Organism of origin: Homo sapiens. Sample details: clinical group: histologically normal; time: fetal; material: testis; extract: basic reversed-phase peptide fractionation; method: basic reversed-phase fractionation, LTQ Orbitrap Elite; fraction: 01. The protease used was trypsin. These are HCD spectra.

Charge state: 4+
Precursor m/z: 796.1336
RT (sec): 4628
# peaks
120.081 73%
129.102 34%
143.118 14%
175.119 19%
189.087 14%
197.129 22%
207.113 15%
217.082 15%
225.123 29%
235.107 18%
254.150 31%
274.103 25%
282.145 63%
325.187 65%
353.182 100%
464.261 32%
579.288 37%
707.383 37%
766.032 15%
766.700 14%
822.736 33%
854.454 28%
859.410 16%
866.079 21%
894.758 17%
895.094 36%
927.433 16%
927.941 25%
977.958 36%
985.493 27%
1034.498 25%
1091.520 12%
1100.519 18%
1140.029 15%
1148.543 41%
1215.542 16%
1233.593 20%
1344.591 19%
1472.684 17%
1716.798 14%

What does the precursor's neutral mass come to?
Mass (neutral) 3180.505 Da, computed as (m/z − 1.00728) × 4.

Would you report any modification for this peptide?
Yes, it is modified: cyclisation to pyroglutamate on the N-terminus.

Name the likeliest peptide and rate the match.
[Gln->pyro-Glu]-QIGAFSEGINNLTHMLKEDDMFKDFAAR
Match confidence: very strong

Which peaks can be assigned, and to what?
* 120.081 = F immonium
* 175.119 = y1
* 189.087 = internal SE-CO
* 197.129 = a2
* 207.113 = b2-H2O
* 217.082 = internal SE
* 225.123 = b2
* 235.107 = internal FS
* 254.150 = a3
* 274.103 = internal SEG
* 282.145 = b3
* 325.187 = a4
* 353.182 = b4
* 464.261 = y4
* 579.288 = y5
* 707.383 = y6
* 766.032 = y19+++
* 822.736 = y21+++
* 854.454 = y7
* 894.758 = y23+++
* 895.094 = y23+++ M+1
* 927.433 = y15++
* 927.941 = y15++ M+1
* 977.958 = y16++
* 985.493 = y8
* 1034.498 = y17++
* 1091.520 = y18++
* 1100.519 = y9
* 1140.029 = y19-NH3++
* 1148.543 = y19++
* 1215.542 = y10
* 1233.593 = y21++
* 1344.591 = y11
* 1472.684 = y12
* 1716.798 = y14

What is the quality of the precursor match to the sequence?
That is an error of +1.4 ppm, since the calculated m/z is 796.1325.